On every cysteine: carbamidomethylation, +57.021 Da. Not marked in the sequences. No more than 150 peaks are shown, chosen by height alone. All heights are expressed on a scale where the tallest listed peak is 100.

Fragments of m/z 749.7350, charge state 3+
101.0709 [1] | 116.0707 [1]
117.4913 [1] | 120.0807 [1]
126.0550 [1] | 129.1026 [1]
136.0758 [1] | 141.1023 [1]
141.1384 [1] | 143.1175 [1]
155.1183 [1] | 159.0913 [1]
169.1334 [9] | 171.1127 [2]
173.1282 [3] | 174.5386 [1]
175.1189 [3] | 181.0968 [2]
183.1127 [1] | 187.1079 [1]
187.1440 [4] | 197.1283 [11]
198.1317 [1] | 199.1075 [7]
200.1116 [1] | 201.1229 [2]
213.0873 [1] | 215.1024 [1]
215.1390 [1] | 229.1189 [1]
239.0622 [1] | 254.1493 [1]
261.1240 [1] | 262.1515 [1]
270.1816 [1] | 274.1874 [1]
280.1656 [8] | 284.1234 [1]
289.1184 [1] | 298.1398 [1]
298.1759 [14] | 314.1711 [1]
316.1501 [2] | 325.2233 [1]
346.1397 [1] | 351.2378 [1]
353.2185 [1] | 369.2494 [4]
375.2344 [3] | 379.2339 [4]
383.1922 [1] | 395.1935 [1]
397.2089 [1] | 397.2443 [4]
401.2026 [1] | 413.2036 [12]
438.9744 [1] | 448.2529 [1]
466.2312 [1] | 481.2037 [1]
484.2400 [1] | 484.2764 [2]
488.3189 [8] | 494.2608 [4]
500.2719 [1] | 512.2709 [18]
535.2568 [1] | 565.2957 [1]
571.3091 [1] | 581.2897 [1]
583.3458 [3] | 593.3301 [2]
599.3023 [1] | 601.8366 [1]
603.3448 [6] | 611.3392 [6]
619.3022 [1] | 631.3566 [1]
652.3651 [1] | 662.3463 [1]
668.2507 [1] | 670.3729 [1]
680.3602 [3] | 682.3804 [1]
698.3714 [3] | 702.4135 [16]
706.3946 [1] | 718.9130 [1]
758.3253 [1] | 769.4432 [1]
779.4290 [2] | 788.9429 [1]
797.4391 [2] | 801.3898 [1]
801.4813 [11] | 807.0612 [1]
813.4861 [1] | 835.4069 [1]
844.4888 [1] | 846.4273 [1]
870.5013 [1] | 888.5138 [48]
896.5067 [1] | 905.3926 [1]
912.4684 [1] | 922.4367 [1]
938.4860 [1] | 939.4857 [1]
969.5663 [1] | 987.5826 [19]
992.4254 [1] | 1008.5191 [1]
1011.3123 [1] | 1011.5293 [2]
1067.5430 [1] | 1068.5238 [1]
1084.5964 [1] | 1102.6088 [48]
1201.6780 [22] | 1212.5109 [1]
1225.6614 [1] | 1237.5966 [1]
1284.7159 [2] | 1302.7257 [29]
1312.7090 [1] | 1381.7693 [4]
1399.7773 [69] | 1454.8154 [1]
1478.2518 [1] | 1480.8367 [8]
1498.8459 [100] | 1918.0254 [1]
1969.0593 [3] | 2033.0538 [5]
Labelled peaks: no assignments
Suggested sequence: none found
Measured neutral mass: 2246.183 Da

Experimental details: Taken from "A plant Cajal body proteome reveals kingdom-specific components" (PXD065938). The material is from Nicotiana benthamiana. Conditions of this sample: material: leaf nuclear fractions and isolated Cajal bodies; extract: fluorescence-activated sorted nuclei and particles, crosslink reversed; method: label-free, Orbitrap Exploris 480, top20 HCD; pooled peak list. Proteins were cut into peptides with trypsin. Note that fragments of known charge are reported as if singly charged.